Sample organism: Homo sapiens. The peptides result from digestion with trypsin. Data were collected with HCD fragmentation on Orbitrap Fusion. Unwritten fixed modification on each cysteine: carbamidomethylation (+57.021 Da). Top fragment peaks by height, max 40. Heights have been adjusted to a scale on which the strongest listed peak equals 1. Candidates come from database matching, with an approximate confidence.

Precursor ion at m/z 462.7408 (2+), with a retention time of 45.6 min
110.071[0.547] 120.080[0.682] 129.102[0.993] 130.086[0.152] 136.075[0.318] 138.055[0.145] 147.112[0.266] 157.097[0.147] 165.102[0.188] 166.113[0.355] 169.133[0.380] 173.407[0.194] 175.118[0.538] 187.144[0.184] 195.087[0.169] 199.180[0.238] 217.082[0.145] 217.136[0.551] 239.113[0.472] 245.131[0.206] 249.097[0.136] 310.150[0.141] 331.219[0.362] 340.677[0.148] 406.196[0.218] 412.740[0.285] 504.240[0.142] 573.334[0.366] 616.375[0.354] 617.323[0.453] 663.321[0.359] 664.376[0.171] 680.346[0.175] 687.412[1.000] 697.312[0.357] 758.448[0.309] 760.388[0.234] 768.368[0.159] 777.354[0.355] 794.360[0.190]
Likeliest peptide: LMAYDRR (0.95)
Modifications: none
Molecular formula: C39H65N13O11S
Calculated monoisotopic mass: 923.4647 Da
Precursor error: +2.5 ppm
Explained intensity: 24%
Bond coverage: 4 of 6
Protein: Heterogeneous nuclear ribonucleoprotein K (HNRNPK, P61978)
Taxon: Homo sapiens
Cleavage: one end was not made by the enzyme
Assigned peaks: y1+ (175.12), y2+ (331.22), y5+ (680.35), y5++ (340.68), y6++ (406.20), b2+ (245.13), y5-NH3+ (663.32), y6-NH3+ (794.36), a2+ (217.14), imm Y (136.08)